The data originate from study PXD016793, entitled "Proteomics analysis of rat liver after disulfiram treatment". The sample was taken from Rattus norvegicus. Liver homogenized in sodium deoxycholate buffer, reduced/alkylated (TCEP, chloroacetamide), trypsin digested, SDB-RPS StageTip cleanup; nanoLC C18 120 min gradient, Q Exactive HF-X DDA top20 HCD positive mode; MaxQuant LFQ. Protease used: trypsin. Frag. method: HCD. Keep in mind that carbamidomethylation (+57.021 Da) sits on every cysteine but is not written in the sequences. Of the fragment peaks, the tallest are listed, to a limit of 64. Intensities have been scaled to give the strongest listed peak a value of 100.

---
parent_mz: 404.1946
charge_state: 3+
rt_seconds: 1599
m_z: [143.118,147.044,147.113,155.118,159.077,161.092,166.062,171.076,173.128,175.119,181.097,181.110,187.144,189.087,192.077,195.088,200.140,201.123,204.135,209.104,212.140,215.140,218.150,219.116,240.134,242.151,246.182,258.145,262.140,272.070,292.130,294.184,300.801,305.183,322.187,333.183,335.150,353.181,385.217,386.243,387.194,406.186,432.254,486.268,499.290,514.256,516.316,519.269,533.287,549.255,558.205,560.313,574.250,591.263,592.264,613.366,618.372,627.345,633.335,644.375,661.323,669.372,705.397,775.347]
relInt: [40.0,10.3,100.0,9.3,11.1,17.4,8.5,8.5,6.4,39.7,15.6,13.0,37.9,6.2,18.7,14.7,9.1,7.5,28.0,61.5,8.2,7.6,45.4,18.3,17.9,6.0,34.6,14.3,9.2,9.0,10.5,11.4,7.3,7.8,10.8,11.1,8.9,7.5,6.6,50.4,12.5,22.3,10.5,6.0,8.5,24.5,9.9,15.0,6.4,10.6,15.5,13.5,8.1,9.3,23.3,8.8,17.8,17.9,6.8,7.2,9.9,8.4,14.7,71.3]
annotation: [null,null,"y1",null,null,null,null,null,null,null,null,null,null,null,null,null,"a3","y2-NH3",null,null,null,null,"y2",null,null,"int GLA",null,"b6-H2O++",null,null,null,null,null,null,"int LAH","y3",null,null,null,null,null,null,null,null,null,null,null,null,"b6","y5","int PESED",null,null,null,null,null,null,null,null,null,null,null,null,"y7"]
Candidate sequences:
1. GGLAHPESEDAK 98%
Elemental formula: C50H79N15O20; Theoretical neutral mass: 1209.5626 Da; Mass error: -0.5 ppm; Explained intensity: 27%; Bond coverage: 6 of 11; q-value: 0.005; Precursor neutral mass: 1209.562 Da; Residues the ladder does not order: G1-H5, S8-E9